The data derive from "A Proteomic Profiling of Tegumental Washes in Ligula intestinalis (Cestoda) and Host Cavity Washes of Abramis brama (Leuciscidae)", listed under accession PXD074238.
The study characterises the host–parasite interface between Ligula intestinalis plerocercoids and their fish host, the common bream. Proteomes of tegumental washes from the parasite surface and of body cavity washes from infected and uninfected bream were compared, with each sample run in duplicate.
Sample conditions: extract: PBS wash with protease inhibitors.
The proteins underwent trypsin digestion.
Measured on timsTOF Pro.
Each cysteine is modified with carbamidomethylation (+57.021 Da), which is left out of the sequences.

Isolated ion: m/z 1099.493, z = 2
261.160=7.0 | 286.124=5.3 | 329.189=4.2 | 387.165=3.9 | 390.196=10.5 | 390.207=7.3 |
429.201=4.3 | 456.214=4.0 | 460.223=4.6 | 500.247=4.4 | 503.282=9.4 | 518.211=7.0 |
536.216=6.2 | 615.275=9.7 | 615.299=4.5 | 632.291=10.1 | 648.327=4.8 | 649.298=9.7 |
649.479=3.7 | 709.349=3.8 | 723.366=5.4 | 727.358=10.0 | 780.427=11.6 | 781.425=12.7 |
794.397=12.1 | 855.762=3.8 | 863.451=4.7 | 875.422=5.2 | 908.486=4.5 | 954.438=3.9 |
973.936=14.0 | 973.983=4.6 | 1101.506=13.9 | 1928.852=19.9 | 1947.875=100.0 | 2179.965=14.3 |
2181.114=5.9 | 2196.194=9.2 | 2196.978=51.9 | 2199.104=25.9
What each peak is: y3 +GGK = 261.160, y4 +E = 390.196, y5 +L = 503.282, y7 +GY = 723.366, y8 +A = 794.397, y9 +C = 954.438, y10 +F = 1101.506, y18 = 1947.875, b5 = 536.216, b6 +I = 649.298, y6-H2O = 648.327, b4-H2O = 387.165, b5-H2O = 518.211, int. PGM = 286.124
Best candidate: SYPGMITDTMFCAGYLEGGK - secure
Chemical formula: C96H144N22O31S3
Cleavages seen: 10 of 19
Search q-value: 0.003
Precursor neutral mass: 2196.971 Da
Stretches of unproven order: S1-Y2, P3-M5, T7-M10, G14-Y15, G18-K20